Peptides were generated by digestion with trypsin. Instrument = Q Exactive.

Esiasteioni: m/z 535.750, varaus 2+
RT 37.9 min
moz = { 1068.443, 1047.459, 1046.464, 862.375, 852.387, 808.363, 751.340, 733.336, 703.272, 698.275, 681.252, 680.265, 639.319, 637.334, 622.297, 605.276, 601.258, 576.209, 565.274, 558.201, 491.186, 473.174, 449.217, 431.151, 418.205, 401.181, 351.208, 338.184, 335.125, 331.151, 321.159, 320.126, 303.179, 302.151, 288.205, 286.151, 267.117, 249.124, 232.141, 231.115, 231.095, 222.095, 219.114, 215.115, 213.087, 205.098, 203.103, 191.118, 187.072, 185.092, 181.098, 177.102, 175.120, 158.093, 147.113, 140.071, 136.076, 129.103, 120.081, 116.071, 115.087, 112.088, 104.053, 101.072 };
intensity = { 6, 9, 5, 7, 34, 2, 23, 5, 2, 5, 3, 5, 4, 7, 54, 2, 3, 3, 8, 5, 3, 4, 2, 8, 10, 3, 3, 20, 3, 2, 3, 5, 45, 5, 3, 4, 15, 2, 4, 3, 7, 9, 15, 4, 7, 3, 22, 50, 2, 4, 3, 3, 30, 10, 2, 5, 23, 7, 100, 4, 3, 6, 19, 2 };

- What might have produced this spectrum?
  AFTEGFDAGR
Chance of being right: 99%

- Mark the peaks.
  imm. F: 120.081
y6: 622.297
a2: 191.118
y3: 303.179
y8: 852.387
y1: 175.120
y7: 751.340
b2: 219.114
y4: 418.205
y1-NH3: 158.093
y5: 565.274
imm. R-NH3: 112.088
y7-H2O: 733.336
b3-H2O: 302.151
int. GFD: 320.126
y3-NH3: 286.151
y2-NH3: 215.115
y2: 232.141
int. GF: 205.098
int. GF-CO: 177.102
int. FT-H2O: 231.115
y4-NH3: 401.181
int. FT: 249.124
int. EG: 187.072

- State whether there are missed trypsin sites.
  None present.

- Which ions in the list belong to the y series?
  y1, y2, y3, y4, y5, y6, y7 and y8.